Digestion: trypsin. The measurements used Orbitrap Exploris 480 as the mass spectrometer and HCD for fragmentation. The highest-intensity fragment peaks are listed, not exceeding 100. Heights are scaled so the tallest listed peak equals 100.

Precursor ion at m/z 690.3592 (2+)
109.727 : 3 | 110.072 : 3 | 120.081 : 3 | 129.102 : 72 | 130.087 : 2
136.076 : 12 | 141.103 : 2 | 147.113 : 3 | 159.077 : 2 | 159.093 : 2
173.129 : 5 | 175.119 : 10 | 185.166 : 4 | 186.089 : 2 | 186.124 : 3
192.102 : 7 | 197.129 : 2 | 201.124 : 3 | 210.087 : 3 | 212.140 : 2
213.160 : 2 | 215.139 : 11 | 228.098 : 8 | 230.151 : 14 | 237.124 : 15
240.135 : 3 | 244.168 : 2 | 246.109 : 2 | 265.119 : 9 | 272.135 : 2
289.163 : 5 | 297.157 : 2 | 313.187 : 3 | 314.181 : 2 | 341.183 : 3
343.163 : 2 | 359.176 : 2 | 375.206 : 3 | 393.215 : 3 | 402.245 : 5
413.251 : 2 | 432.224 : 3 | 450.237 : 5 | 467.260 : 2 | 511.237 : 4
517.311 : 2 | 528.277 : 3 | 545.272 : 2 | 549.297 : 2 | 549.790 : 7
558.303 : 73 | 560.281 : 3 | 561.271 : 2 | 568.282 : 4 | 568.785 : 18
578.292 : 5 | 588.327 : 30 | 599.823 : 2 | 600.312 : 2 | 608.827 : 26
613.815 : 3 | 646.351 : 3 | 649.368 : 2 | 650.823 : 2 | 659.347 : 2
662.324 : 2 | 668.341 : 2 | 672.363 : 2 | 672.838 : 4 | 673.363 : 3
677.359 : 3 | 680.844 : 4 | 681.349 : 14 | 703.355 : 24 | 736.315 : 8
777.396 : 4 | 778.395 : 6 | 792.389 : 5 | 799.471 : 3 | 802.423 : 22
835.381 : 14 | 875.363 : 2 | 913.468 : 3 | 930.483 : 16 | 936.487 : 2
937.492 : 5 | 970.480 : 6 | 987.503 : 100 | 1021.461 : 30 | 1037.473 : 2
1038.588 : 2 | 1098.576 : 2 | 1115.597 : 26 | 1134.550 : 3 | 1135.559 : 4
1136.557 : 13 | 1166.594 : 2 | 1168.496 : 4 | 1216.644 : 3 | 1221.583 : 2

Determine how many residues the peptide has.
Its length is 11 residues.

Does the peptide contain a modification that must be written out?
Modifications to report: none.

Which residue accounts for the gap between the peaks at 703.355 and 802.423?
Subtraction gives 99.068, which matches the residue mass of valine (V) (99.068).

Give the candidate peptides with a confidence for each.
YTKGQVDWLNR (confidence 99%)

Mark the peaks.
175.119 [y1]; 289.163 [y2]; 402.245 [y3]; 588.327 [y4]; 703.355 [y5]; 802.423 [y6]; 930.483 [y7]; 987.503 [y8]; 1115.597 [y9]; 558.303 [y9(2+)]; 1216.644 [y10]; 608.827 [y10(2+)]; 265.119 [b2]; 393.215 [b3]; 450.237 [b4]; 578.292 [b5]; 677.359 [b6]; 792.389 [b7]; 272.135 [y2-NH3]; 970.480 [y8-NH3]; 1098.576 [y9-NH3]; 549.297 [y9-H2O(2+)]; 549.790 [y9-NH3(2+)]; 599.823 [y10-H2O(2+)]; 600.312 [y10-NH3(2+)]; 375.206 [b3-H2O]; 432.224 [b4-H2O]; 560.281 [b5-H2O]; 561.271 [b5-NH3]; 659.347 [b6-H2O]; 237.124 [a2]; 649.368 [a6]; 681.349 [precursor-H2O(2+)]; 186.089 [internal GQ]; 186.124 [internal KG]; 212.140 [internal TK-H2O]; 230.151 [internal TK]; 314.181 [internal KGQ]; 343.163 [internal QVD]; 413.251 [internal KGQV]; 136.076 [immonium Y]; 159.093 [immonium W]

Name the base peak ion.
What appears at m/z 987.503 is y8, namely the last 8 residues (GQVDWLNR), charge 1+.